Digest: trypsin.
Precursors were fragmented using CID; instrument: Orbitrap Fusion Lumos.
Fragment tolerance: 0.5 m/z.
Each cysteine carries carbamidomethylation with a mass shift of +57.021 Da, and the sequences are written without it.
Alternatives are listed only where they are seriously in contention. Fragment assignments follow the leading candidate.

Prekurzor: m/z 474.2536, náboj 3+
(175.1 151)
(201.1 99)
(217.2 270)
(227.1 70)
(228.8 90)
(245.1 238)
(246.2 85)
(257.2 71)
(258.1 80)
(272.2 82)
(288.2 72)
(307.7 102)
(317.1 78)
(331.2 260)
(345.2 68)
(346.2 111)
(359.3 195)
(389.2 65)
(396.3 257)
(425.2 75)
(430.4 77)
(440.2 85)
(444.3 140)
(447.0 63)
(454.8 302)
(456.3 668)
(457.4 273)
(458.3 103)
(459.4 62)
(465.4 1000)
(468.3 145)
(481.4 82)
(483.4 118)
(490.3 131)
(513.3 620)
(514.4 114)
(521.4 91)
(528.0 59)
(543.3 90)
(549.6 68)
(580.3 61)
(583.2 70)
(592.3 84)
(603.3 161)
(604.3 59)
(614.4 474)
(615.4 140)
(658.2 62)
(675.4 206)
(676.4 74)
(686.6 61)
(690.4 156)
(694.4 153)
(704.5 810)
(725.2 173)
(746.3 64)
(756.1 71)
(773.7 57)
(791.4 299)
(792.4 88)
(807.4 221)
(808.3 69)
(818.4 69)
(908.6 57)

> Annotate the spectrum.
175.1 = y1 +R, 246.2 = y2 +A, 359.3 = y3 +L, 456.3 = y4 +P, 228.8 = y4^2+, 513.3 = y5 +G, 257.2 = y5^2+, 614.4 = y6 +T, 307.7 = y6^2+, 603.3 = y11^2+, 317.1 = b3 +SKT, 694.4 = b6 +DFD, 807.4 = b7 +I, 908.6 = b8 +T, 454.8 = b8^2+, 483.4 = b9^2+ +G, 468.3 = precursor-H2O^3+, 457.4 = y4 isotope, 514.4 = y5 isotope, 615.4 = y6 isotope, 808.3 = b7 isotope

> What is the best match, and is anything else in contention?
1. SKTDFDITGPLAR (99%)

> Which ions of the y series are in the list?
y1, y2, y3, y4, y5, y6 and y11.

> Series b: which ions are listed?
b3, b6, b7, b8 and b9.